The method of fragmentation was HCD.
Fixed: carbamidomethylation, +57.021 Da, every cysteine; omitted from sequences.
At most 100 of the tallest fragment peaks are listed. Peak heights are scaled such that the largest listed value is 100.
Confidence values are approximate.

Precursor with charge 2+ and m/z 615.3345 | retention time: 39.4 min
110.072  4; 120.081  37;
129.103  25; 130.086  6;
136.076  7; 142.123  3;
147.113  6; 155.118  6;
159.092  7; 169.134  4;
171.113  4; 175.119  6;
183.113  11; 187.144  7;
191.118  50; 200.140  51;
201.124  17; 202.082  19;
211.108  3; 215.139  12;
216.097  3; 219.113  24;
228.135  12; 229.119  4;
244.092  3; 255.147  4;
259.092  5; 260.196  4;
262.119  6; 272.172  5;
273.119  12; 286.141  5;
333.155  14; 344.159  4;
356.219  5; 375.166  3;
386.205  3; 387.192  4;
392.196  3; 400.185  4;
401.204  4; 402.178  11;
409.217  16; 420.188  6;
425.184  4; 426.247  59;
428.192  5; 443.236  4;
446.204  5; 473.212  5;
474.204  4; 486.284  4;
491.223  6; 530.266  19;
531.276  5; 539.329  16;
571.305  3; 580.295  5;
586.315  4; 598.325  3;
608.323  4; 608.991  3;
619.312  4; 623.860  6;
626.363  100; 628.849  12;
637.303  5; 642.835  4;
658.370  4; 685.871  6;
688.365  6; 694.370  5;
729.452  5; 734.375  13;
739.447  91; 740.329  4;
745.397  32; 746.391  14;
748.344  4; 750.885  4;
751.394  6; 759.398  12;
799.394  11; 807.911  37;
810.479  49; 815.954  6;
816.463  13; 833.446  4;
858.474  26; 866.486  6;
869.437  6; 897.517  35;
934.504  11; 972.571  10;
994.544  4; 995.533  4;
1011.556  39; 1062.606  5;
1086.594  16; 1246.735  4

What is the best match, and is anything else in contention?
AFNSAISLPGPR (very high)

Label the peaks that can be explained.
120.081: immonium F
175.119: y1
183.113: int IS-H2O
191.118: a2
201.124: int IS
202.082: int NS
219.113: b2
255.147: y2-NH3
262.119: int FN
272.172: y2
273.119: int NSA
333.155: b3
386.205: int NSAI
402.178: b4-H2O
409.217: y4-NH3
420.188: b4
426.247: y4
473.212: b5-H2O
474.204: b5-NH3
491.223: b5
539.329: y5
571.305: y11-NH3²⁺
626.363: y6
739.447: y7
810.479: y8
897.517: y9
1011.556: y10

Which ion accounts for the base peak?
For m/z 626.363, the assignment is y6: the last 6 residues (SLPGPR), charge 1+.